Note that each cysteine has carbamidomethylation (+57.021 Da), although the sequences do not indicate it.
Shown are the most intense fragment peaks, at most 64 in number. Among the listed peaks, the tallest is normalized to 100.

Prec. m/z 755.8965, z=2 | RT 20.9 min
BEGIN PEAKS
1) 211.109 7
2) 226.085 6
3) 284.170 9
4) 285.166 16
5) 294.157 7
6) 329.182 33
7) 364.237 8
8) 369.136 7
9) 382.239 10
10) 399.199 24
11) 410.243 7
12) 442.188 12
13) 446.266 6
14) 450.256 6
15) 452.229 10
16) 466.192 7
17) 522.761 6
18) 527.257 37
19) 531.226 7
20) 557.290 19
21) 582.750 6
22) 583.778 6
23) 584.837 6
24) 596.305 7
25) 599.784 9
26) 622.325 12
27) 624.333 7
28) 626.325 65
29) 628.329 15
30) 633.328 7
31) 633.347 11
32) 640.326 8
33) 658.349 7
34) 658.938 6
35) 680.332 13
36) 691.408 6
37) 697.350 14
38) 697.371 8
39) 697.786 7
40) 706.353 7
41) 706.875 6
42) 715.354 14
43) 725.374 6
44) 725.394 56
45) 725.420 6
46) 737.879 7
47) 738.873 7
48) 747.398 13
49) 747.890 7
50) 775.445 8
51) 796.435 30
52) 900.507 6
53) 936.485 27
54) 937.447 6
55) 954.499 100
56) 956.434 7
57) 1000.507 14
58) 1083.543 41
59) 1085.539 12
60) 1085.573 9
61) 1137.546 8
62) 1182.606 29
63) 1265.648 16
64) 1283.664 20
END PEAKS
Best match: VQTVEGTAVVQDHK
Match probability: 0.99
Mods: none
Chemical formula: C64H107N19O23
Precursor mass error: -0.2 ppm
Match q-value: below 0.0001
Source protein: Apolipoprotein D (LOC115195459, A0A674D3Y2)
Neutral mass: 1509.778 Da
Identified fragments: b2-NH3 (211.109), y2 (284.170), b3 (329.182), y3 (399.199), b4-H2O (410.243), y4 (527.257), b5 (557.290), b6-H2O (596.305), y5 (626.325), y12-H2O++ (633.328), b7-H2O (697.350), y13++ (706.353), b7 (715.354), y6 (725.394), y7 (796.435), y9-H2O (936.485), y9 (954.499), y10 (1083.543), y11 (1182.606), y12-H2O (1265.648), y12 (1283.664)

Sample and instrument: The enzyme used for digestion was trypsin. Mass spectrometer used: timsTOF Pro.